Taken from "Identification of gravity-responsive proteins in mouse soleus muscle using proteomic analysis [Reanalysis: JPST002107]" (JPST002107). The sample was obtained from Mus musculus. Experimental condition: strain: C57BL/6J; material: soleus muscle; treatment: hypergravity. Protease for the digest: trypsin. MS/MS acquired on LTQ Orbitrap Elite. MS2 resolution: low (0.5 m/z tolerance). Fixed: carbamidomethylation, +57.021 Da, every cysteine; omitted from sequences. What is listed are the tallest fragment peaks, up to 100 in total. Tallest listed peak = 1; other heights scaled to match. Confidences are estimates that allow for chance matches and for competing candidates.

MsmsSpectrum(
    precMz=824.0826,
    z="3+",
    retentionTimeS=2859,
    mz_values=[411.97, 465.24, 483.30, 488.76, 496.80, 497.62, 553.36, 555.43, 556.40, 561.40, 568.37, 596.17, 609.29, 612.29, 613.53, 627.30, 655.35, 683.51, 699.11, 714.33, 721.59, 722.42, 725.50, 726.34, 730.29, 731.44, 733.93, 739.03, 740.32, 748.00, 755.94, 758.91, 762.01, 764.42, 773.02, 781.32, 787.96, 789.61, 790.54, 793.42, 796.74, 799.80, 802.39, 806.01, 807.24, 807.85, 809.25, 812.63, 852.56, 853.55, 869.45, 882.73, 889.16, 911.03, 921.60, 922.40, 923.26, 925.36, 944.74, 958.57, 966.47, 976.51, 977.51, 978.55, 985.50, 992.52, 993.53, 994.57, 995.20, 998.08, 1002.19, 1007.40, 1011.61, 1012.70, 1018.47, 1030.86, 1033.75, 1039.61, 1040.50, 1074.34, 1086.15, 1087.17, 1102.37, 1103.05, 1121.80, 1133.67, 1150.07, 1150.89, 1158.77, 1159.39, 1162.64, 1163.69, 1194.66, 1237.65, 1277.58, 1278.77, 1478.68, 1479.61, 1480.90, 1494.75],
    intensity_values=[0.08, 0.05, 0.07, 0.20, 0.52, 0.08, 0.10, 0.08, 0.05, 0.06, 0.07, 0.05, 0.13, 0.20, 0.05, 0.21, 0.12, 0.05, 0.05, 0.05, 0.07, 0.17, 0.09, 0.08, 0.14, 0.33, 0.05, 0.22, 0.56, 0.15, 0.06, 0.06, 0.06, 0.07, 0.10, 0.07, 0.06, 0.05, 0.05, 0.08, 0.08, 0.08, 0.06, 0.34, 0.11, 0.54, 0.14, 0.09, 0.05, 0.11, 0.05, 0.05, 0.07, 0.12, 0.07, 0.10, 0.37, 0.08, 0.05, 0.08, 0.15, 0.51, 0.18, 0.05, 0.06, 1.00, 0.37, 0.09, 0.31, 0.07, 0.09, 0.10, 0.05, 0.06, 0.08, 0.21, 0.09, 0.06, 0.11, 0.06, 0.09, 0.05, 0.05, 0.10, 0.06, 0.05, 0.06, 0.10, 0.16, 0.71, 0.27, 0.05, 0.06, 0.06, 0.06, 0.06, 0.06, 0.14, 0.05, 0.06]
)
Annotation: 555.43 (y5); 612.29 (y6); 725.50 (y7); 992.52 (y10); 496.80 (y10++); 553.36 (y11++); 1162.64 (y12); 922.40 (y19++); 966.47 (y20++); 1158.77 (y25++); 483.30 (b6); 627.30 (b8); 1194.66 (b14); 683.51 (b16++); 1478.68 (b17); 740.32 (b17++); 958.57 (b22++); 465.24 (b6-H2O); 609.29 (b8-H2O); 1007.40 (b12-NH3); 411.97 (y8++ or b5); 993.53 (y10 isotope); 1163.69 (y12 isotope)
Top candidate: GPP[+15.9949]GSAGSPGKDGLNGLP[+15.9949]GPIGP[+15.9949]P[+15.9949]GPR - long shot / GPP[+15.9949]GSAGSPGKDGLNGLP[+15.9949]GPIGPP[+15.9949]GP[+15.9949]R - long shot
The doubt is over which residue is modified.